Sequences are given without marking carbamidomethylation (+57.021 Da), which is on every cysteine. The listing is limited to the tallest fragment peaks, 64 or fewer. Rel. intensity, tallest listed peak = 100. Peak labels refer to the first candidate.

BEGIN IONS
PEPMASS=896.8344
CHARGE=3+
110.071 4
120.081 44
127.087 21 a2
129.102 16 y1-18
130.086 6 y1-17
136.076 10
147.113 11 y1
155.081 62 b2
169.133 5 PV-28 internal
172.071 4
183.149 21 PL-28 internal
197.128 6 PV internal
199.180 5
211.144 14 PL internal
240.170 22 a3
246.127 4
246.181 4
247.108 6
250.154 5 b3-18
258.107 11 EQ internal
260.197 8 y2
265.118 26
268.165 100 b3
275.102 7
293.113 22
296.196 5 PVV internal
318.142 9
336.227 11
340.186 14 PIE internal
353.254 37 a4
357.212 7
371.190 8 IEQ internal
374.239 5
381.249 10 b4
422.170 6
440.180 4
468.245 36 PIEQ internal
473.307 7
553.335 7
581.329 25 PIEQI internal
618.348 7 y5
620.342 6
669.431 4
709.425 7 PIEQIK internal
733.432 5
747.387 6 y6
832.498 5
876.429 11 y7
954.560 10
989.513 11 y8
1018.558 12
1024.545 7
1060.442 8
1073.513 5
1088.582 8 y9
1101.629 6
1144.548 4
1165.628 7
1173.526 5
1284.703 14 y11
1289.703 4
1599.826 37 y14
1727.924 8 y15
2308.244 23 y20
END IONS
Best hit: GPLIPIEQIKPSMPVVIEETQELK (0.99)
Modifications: none
Formula: C122H206N28O37S
Theoretical neutral mass: 2687.4819 Da
Error: -0.2 ppm
Bonds covered: 13 of 23
Protein match: Isoleucine--tRNA ligase, cytoplasmic (LOC118274277, A0A2H1W1Y2)
Order taken from the database: G1-P2, P5-I9, P11-M13, P14-V15, T20-E22

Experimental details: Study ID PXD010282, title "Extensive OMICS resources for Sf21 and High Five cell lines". The study covers Spodoptera frugiperda and Trichoplusia ni. Experimental condition: strain: Sf21; material: cells; extract: tryptic peptides, high pH reversed-phase prefractionated; method: MaxQuant Andromeda peak list, HCD FTMS. Protease: trypsin. Note that fragments of known charge are reported as if singly charged.